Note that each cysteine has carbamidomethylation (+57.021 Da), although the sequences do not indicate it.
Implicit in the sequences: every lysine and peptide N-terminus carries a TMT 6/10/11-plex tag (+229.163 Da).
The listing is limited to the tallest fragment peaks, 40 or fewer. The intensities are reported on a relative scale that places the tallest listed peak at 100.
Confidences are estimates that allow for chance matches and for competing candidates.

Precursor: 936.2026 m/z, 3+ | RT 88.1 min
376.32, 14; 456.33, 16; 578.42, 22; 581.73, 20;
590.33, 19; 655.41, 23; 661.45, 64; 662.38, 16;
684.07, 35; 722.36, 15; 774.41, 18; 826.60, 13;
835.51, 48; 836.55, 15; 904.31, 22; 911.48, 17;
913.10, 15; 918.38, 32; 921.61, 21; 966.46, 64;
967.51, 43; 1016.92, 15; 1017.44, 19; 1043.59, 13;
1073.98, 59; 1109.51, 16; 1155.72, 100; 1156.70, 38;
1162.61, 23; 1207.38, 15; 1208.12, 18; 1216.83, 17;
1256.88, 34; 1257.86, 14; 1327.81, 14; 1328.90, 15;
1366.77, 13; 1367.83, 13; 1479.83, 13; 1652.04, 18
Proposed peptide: YETVIMPVFGIATPFHIATIK (0.99)
Modifications: only the fixed ones
Chemical formula: C129[13C]8H214N26[15N]2O32S
Error: -1.7 ppm
Intensity explained: 83%
Cleavages seen: 14 of 20
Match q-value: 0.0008
Peaks accounted for: 376.32 (y1), 590.33 (y3), 661.45 (y4), 774.41 (y5), 911.48 (y6), 456.33 (y6^2+), 1155.72 (y8), 578.42 (y8^2+), 1256.88 (y9), 1327.81 (y10), 1043.59 (y17^2+), 1208.12 (y20^2+), 722.36 (b4), 835.51 (b5), 966.46 (b6), 1162.61 (b8), 1366.77 (b10), 684.07 (b10^2+), 1479.83 (b11), 1652.04 (b13), 826.60 (b13^2+), 1017.44 (b16^2+), 1073.98 (b17^2+), 1109.51 (b18^2+), 655.41 (y10-H2O^2+ or b9^2+), 662.38 (y4 iso1), 836.55 (b5 iso1), 967.51 (b6 iso1), 1156.70 (y8 iso1), 1257.86 (y9 iso1), 1367.83 (b10 iso1)

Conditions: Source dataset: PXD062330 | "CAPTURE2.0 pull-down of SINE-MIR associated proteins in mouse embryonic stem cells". Organism: Mus musculus. The study asks which proteins associate with MIR (a SINE transposable element family) in mouse embryonic stem cells. Cell lines expressing biotinylated dCas9 with MIR-targeting sgRNAs were used for CAPTURE2.0 biotin pull-down, and the captured proteins were quantified by TMT-labelled mass spectrometry, with the conditions multiplexed in one run. The sample: strain: embryonic stem cells; material: cells; extract: CAPTURE2.0 biotin pull-down (biotinylated dCas9 with MIR-targeting sgRNAs). Proteins were digested with trypsin. The instrument was Orbitrap Eclipse, and the fragmentation method was CID. The fragment scans are low resolution (about ±0.5 m/z).